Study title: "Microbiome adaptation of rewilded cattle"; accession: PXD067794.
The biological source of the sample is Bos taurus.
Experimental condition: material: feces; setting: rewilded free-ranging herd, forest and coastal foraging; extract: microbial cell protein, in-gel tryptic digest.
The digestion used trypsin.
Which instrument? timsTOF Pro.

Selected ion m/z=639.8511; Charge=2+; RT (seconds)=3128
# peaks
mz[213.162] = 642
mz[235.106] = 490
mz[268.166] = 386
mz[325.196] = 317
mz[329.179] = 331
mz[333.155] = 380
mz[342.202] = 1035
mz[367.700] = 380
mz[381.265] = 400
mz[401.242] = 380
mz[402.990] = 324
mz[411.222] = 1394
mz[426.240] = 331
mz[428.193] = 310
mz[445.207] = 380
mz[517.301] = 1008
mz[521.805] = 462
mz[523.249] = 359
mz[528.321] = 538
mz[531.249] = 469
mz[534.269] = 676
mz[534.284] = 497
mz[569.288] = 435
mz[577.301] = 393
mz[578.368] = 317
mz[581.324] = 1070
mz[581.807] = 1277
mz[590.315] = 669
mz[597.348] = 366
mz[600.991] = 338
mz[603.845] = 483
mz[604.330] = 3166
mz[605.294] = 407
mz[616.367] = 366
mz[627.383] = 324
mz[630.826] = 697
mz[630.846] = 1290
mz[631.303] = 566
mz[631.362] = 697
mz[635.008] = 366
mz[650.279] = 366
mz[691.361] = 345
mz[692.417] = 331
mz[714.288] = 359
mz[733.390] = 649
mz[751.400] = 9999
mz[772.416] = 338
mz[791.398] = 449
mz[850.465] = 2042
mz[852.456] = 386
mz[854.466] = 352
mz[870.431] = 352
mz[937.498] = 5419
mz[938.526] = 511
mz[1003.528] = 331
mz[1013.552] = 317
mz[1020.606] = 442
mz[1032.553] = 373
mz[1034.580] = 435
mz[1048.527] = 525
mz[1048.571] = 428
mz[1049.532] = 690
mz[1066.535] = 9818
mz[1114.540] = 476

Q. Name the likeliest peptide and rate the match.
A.
* VLESVFSQIEK - 99%

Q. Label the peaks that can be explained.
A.
| m/z | ion |
|---|---|
| 213.16 | b2 |
| 235.11 | int. FS |
| 329.18 | int. SQI |
| 342.20 | b3 |
| 411.22 | b4-H2O |
| 517.30 | y4 |
| 581.81 | y10-NH3++ |
| 590.32 | y10++ |
| 604.33 | y5 |
| 630.85 | prec-H2O++ |
| 733.39 | y6-H2O |
| 751.40 | y6 |
| 850.47 | y7 |
| 937.50 | y8 |
| 1048.53 | y9-H2O |
| 1049.53 | y9-H2O isotope |
| 1066.54 | y9 |

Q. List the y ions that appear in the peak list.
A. y4, y5, y6, y7, y8, y9 and y10.